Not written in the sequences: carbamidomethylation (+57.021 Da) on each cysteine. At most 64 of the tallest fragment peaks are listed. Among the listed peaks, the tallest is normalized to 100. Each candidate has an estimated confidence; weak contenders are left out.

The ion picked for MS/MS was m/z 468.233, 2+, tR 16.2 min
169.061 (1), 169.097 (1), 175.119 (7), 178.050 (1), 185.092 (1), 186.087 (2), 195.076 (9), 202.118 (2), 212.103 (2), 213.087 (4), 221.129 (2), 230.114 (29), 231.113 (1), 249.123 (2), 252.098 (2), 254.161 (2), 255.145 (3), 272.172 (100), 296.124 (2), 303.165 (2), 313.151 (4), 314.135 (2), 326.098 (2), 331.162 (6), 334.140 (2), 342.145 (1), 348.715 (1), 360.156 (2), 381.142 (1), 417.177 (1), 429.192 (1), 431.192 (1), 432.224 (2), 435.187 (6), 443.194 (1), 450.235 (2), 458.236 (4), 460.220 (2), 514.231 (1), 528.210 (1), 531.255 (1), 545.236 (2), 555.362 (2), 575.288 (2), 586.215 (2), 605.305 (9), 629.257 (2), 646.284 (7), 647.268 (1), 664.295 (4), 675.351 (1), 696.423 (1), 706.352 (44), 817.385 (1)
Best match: TQTFADPR (0.99)
Modified residues: none
Calculated mass: 934.4508 Da
Backbone bonds with an ion: 5 of 7
Protein's organism: Toxoplasma gondii
What each peak is: y1 175.119, y2 272.172, y4 458.236, y5 605.305, y6 706.352, b2 230.114, b3 331.162, b6 664.295, y2-H2O 254.161, y2-NH3 255.145, y7-NH3 817.385, b2-H2O 212.103, b2-NH3 213.087, b3-H2O 313.151, b3-NH3 314.135, b4-H2O 460.220, b5-H2O 531.255, b6-H2O 646.284, b6-NH3 647.268, a2 202.118, a3 303.165, int(TF-CO) 221.129, int(TF-H2O) 231.113, int(TF) 249.123, int(FAD) 334.140, int(FADP) 431.192, int(TFAD) 435.187

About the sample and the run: Derived from Toxoplasma gondii ME49. Conditions of this sample: extract: streptavidin enrichment of biotinylated proteins, in-gel tryptic digest. The protein sample was treated with trypsin for digestion.